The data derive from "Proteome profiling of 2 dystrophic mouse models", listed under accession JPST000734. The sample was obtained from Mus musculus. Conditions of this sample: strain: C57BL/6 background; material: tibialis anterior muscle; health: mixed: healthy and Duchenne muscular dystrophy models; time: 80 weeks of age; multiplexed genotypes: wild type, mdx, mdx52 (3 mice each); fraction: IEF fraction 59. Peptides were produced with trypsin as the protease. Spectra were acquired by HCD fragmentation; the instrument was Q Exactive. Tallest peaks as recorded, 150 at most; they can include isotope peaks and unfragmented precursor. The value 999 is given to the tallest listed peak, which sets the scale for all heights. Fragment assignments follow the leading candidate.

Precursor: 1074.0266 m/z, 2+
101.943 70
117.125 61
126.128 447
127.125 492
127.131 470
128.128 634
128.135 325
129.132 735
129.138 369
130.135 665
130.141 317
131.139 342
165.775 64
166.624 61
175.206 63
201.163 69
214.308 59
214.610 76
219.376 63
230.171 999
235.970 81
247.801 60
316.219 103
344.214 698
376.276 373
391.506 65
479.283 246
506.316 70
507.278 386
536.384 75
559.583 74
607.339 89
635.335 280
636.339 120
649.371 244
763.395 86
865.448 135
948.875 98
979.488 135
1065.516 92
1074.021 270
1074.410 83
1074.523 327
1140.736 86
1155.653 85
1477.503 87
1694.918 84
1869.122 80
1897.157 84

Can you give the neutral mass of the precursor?
2146.039 Da; that is (m/z − 1.00728) times 2.

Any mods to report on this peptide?
Yes: a TMT 6/10/11-plex tag on the N-terminus and a TMT 6/10/11-plex tag on K14.

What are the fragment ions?
126.128 tag reporter
127.125 tag reporter
127.131 tag reporter
128.128 tag reporter
128.135 tag reporter
129.132 tag reporter
129.138 tag reporter
130.135 tag reporter
130.141 tag reporter
131.139 tag reporter
230.171 tag ion
316.219 a_1
344.214 b_1
376.276 y_1
479.283 a_2
507.278 b_2
607.339 a_3
635.335 b_3
636.339 b_3 13C
649.371 y_4
763.395 b_4
865.448 y_6
979.488 y_7
1065.516 p-NH3++
1074.021 p++
1074.523 p++ 13C

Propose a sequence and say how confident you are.
#1 [TMT6plex]-NYQQNYQNSESGEK[TMT6plex] (very high)